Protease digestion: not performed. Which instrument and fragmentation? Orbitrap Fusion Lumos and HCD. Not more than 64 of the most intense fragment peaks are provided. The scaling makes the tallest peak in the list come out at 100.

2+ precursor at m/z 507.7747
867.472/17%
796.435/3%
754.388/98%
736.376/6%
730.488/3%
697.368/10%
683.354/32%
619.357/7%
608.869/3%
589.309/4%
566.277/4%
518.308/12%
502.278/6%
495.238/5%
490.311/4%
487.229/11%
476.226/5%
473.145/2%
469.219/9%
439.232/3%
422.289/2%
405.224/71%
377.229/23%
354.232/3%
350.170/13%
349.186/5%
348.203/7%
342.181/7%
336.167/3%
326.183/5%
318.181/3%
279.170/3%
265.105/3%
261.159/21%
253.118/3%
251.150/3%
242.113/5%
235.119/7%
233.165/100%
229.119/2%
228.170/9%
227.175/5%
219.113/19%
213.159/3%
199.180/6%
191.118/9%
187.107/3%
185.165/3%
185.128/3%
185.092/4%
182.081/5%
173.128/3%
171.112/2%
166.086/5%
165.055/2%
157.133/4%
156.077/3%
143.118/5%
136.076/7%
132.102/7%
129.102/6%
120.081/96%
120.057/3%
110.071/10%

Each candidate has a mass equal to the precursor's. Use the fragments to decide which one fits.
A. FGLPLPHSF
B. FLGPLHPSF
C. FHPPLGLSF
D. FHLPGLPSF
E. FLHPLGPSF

Answer B: FLGPLHPSF. The b and y ions that match come to 7 for A, 10 for B, 3 for C, 4 for D and 6 for E.

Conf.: 0.99
Fragment assignments: 110.07 imm. H; 120.08 imm. F; 143.12 int(LG-CO); 166.09 y(1)+; 171.11 int(LG); 185.09 int(PS); 233.17 a(2)+; 235.12 int(HP); 251.15 int(LH); 253.12 y(2)+; 261.16 b(2)+; 318.18 b(3)+; 348.20 int(PLH); 349.19 y(6)++; 350.17 y(3)+; 405.22 int(GPLH); 469.22 y(4)-H2O+; 487.23 y(4)+; 697.37 y(6)+; 736.38 y(7)-H2O+; 754.39 y(7)+; 867.47 y(8)+